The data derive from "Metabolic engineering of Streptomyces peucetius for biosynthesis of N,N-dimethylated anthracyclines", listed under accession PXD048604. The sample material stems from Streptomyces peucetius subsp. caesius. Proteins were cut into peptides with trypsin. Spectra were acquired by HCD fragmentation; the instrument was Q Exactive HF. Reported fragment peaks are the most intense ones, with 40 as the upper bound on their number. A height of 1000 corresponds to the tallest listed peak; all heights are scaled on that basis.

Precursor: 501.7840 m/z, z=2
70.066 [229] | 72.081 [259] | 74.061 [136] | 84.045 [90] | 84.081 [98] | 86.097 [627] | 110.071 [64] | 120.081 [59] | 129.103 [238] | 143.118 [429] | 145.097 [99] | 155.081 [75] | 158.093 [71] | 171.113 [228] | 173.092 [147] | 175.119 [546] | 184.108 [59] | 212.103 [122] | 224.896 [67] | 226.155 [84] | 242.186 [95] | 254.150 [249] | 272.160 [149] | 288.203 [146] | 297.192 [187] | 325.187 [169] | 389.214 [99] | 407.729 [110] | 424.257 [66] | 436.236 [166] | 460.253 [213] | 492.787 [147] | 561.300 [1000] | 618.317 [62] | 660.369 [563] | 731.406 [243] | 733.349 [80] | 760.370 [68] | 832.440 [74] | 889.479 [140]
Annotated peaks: 561.30 y5, 86.10 imm(L/I), 660.37 y6, 175.12 y1, 143.12 a2, 72.08 imm(V), 254.15 b3-18, 731.41 y7, 171.11 b2, 460.25 y4, 325.19 b4-18, 436.24 y9-18^2, 272.16 b3, 173.09 internal-TA, 889.48 y9, 74.06 imm(T), 407.73 y8-18^2, 389.21 y3, 145.10 internal-TA-28, 155.08 internal-TA-18, 158.09 y1-17, 424.26 b5-18
Match: LGTAVTAVDR
Assignment confidence: almost certain
Precursor error: +2.9 ppm
Bonds covered: 8 of 9
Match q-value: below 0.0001
Precursor neutral mass: 1001.553 Da
Order not shown by the fragments: V8-D9